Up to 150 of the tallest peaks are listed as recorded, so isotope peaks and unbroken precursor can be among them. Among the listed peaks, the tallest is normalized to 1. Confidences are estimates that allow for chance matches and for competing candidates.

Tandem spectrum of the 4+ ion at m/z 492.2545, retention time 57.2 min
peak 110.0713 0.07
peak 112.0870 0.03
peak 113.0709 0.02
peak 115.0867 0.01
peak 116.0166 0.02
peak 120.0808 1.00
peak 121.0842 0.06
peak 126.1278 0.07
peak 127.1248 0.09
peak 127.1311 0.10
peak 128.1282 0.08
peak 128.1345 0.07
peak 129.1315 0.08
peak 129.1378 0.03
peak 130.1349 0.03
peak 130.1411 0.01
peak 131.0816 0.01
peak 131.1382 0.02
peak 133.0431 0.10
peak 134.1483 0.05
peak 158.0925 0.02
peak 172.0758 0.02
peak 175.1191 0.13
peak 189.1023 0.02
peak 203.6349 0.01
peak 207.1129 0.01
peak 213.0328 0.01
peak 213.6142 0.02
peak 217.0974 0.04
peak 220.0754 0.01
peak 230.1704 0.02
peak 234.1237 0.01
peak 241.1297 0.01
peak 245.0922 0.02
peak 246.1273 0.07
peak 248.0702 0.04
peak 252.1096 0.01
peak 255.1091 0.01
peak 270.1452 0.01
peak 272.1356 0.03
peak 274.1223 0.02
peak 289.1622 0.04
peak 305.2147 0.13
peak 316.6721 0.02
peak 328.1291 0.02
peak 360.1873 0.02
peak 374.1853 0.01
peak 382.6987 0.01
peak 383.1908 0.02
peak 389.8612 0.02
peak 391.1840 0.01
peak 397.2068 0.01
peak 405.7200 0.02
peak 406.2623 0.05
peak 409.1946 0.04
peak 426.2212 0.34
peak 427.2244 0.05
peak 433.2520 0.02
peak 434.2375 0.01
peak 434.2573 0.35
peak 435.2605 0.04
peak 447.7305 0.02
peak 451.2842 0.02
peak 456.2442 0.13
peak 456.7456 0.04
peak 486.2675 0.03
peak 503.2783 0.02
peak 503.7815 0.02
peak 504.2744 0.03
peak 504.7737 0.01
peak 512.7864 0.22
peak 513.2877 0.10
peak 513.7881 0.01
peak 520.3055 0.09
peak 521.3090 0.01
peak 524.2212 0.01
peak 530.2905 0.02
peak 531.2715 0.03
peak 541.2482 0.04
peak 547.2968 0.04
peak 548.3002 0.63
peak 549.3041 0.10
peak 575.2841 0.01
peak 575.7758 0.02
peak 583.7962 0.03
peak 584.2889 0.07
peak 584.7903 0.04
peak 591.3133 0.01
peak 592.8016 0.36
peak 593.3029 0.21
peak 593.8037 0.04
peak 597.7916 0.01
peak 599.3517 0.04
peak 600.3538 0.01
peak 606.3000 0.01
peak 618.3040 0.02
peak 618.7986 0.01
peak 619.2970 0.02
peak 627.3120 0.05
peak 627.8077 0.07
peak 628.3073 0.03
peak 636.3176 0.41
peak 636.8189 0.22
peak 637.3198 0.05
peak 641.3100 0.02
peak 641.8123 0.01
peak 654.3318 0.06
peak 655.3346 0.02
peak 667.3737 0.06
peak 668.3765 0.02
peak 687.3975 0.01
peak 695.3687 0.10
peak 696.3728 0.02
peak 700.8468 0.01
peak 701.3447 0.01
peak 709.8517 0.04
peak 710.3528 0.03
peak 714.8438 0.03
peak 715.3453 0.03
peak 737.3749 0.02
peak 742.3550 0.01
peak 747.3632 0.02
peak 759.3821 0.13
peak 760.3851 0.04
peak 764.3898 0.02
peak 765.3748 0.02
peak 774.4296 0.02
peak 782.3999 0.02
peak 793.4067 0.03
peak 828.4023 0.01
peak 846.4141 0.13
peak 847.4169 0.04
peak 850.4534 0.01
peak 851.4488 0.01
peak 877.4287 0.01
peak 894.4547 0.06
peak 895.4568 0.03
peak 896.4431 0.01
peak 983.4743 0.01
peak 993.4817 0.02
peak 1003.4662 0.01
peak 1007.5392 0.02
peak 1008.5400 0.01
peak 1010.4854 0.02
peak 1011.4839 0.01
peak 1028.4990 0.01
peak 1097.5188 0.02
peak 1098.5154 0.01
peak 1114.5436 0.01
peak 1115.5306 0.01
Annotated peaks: 175.1191 (y1); 289.1622 (y2); 426.2212 (y3); 213.6142 (y3++); 541.2482 (y4); 654.3318 (y5); 405.7200 (y6++); 456.2442 (y7++); 512.7864 (y8++); 592.8016 (y9++); 636.3176 (y10++); 709.8517 (y11++); 434.2573 (b1); 548.3002 (b2); 695.3687 (b3); 782.3999 (b4); 896.4431 (b12++); 158.0925 (y1-NH3); 272.1356 (y2-NH3); 409.1946 (y3-NH3); 524.2212 (y4-NH3); 793.4067 (y6-NH3); 397.2068 (y6-NH3++); 894.4547 (y7-NH3); 447.7305 (y7-NH3++); 1007.5392 (y8-NH3); 503.7815 (y8-H2O++); 504.2744 (y8-NH3++); 583.7962 (y9-H2O++); 584.2889 (y9-NH3++); 627.3120 (y10-H2O++); 627.8077 (y10-NH3++); 700.8468 (y11-H2O++); 530.2905 (b2-H2O); 531.2715 (b2-NH3); 764.3898 (b4-H2O); 765.3748 (b4-NH3); 406.2623 (a1); 520.3055 (a2); 667.3737 (a3); 220.0754 (SC(+57.02)-CO internal); 246.1273 (C(+57.02)L-CO internal); 248.0702 (SC(+57.02) internal); 252.1096 (HN internal); 274.1223 (C(+57.02)L internal); 486.2675 (TRLD internal); 110.0713 (imm(H)); 112.0870 (imm(R-NH3)); 120.0808 (imm(F)); 133.0431 (imm(C(cam))); 305.2147 (whole tag); 126.1278 (tag reporter); 127.1248 (tag reporter); 127.1311 (tag reporter); 128.1282 (tag reporter); 128.1345 (tag reporter); 129.1315 (tag reporter); 129.1378 (tag reporter); 130.1349 (tag reporter); 130.1411 (tag reporter); 131.1382 (tag reporter); 134.1483 (tag reporter); 121.0842 (imm(F) iso1); 427.2244 (y3 iso1); 435.2605 (b1 iso1); 456.7456 (y7++ iso1); 504.7737 (y8-NH3++ iso1); 513.2877 (y8++ iso1); 513.7881 (y8++ iso2); 521.3090 (a2 iso1); 549.3041 (b2 iso1); 584.7903 (y9-NH3++ iso1); 593.3029 (y9++ iso1); 593.8037 (y9++ iso2); 628.3073 (y10-NH3++ iso1); 636.8189 (y10++ iso1); 637.3198 (y10++ iso2); 655.3346 (y5 iso1); 668.3765 (a3 iso1); 696.3728 (b3 iso1); 701.3447 (y11-H2O++ iso1); 710.3528 (y11++ iso1); 895.4568 (y7-NH3 iso1); 1008.5400 (y8-NH3 iso1)
Peptide candidates:
1. (+304.21)-ENFSC(+57.02)LTRLDHNR - confident
Mass error: +3.9 ppm
Explained intensity: 84%
Bonds covered: 12 of 12
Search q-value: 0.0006
Taxon: Mus musculus
Order not fixed by the main ion series: none

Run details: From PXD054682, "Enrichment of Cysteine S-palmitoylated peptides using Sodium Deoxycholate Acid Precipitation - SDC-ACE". Organisms in this study: Acyrthosiphon pisum and Mus musculus. Sample details: material: tissue membrane protein fraction (pooled TMT mix of six tissues); tmt channels: kidney, heart, brain, liver, brown adipose tissue, white adipose tissue (2 replicates each), tissue mixture; extract: SDC-ACE enriched de-palmitoylated peptides; method: TMTpro labelling, high pH RP fractionation, Orbitrap Exploris 480, HCD; fraction: high pH fraction 04. The digest was prepared with trypsin. Spectra were acquired by HCD fragmentation.